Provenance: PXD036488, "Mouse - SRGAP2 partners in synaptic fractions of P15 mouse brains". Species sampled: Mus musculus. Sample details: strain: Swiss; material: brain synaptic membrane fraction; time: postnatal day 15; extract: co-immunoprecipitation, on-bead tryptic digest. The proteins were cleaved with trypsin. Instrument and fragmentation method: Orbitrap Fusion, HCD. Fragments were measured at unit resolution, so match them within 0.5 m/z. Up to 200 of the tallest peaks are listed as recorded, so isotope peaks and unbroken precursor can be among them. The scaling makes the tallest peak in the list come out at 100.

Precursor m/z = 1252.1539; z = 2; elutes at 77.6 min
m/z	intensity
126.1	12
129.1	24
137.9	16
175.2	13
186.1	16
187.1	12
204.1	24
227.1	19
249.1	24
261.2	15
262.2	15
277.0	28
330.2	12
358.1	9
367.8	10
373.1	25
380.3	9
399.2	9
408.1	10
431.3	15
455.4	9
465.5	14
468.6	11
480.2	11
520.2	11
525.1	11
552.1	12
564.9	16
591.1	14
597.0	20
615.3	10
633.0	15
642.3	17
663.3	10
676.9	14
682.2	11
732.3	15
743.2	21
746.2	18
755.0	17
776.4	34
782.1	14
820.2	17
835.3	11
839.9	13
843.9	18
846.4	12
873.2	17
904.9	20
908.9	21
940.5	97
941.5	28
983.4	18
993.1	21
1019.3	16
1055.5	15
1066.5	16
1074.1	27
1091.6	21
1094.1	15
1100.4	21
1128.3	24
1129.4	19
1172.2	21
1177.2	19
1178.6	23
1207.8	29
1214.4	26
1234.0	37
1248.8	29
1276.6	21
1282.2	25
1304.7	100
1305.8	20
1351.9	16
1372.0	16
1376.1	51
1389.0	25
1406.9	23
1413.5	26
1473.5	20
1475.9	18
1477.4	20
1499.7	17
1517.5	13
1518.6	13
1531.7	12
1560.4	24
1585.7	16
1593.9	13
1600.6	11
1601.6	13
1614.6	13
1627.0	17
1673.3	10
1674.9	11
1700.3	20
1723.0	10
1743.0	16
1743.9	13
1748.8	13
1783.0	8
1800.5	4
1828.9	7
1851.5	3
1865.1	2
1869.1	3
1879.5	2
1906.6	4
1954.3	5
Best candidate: SVATGPM(ox)TPQAAAPPAVPPVFPEVR (90%)
Modifications: oxidation on M7 | Bonds covered: 7 of 24 | Protein match: G protein-regulated inducer of neurite outgrowth 1 (Gprin1, Q3UNH4) | Protein positions: 788-812 | Organism: Mus musculus | Observed mass: 2502.293 Da
Annotation:
175.2 y1
746.2 y6
940.5 y8
1207.8 y11
1304.7 y12
1376.1 y13
1743.0 y17
1128.3 b12
642.3 b7-H2O
743.2 b8-H2O
1828.9 a20
941.5 y8+i
1129.4 b12+i
1305.8 y12+i
1743.9 y17+i